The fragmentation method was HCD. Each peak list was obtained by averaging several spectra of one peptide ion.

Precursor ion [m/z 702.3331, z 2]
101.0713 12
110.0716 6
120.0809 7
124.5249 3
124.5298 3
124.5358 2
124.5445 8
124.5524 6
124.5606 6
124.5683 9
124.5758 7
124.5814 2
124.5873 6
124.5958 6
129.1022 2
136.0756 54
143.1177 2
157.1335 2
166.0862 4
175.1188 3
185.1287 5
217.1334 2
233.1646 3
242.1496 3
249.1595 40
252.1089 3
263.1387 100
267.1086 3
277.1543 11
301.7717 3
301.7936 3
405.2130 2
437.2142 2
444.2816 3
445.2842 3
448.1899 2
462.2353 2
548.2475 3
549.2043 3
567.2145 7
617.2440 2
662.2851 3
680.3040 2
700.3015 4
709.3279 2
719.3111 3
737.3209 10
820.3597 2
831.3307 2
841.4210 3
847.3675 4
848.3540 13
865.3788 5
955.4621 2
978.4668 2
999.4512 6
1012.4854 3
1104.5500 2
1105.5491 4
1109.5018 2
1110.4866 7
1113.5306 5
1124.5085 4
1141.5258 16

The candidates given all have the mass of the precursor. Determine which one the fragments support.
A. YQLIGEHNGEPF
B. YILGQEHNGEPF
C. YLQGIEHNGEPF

The answer is C. Matched b and y ions per candidate: 9 for A, 8 for B and 11 for C.

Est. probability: 99%
Explained peaks: 263.1387 is y2, 136.0756 is imm. Y, 249.1595 is a2, 1141.5258 is b10, 101.0713 is imm. Q, 277.1543 is b2, 1110.4866 is y10-NH3, 120.0809 is imm. F, 999.4512 is y9, 110.0716 is imm. H, 1113.5306 is a10, 1124.5085 is b10-NH3, 700.3015 is y6, 166.0862 is y1, 242.1496 is internal LQ, 252.1089 is internal HN, 1012.4854 is b9, 841.4210 is b7, 267.1086 is internal EH, 955.4621 is b8, 462.2353 is b4, 405.2130 is b3, 437.2142 is internal GIEH, 1109.5018 is y10-H2O